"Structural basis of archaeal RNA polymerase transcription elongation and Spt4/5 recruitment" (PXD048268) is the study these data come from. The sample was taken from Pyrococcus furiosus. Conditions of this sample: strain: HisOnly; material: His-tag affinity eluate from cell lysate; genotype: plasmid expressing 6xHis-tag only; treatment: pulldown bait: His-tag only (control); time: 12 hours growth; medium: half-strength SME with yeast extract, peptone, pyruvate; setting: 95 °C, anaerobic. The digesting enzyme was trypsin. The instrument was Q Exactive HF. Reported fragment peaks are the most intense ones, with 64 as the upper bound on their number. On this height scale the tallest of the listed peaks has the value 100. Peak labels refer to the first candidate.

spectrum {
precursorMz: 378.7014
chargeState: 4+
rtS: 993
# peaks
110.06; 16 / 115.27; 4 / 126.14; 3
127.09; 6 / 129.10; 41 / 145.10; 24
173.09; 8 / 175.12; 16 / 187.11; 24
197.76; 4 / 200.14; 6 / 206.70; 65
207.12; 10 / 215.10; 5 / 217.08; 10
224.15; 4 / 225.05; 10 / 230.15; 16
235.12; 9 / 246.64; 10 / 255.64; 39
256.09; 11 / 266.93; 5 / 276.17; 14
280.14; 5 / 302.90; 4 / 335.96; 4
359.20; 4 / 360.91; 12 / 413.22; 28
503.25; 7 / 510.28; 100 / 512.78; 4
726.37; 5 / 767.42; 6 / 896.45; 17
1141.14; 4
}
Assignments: y1 +R (175.12) | y2 +T (276.17) | y3 +H (413.22) | y3++ (207.12) | y4 +P (510.28) | y4++ (255.64) | y7 +SGI (767.42) | y8 +E (896.45) | y9++ +K (512.78) | b2 +AT (173.09) | y4-H2O++ (246.64) | a2 (145.10) | int DV-CO (187.11) | int DV (215.10) | int TD (217.08) | int TK (230.15) | int PH (235.12)
What it could be:
1. ATDVTKESGIPHTR - 0.99
Modified residues: none | Elemental formula: C63H106N20O23 | Calculated monoisotopic mass: 1510.7740 Da | Mass error: +1.7 ppm | Cleavages seen: 8 of 13 | Taxon: Pyrococcus furiosus | Residues whose order the peaks leave open: A1-T2, D3-T5, S8-I10